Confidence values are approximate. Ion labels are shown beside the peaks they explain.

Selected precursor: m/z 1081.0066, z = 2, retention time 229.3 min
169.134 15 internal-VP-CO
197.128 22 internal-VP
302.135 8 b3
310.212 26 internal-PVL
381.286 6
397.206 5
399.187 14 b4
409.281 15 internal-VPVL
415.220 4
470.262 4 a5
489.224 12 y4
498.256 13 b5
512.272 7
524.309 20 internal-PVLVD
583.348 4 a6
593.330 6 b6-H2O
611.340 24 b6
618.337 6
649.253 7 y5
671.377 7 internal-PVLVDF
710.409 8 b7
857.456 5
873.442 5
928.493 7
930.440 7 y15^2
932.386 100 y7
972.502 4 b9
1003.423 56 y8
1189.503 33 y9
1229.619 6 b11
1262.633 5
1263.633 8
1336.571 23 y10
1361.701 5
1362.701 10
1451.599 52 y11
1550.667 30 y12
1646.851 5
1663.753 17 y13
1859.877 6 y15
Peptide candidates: {"SDVPVLVDFWAPWC[+57.0215]GPC[+57.0215]R": 0.99}
Molecular formula: C99H141N25O26S2 | Neutral mass: 2159.999 Da | Order taken from the database: S1-V3, P12-W13, G15-R18

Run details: Peptides were generated by digestion with trypsin. Spectra were acquired by HCD fragmentation; the instrument was Q Exactive.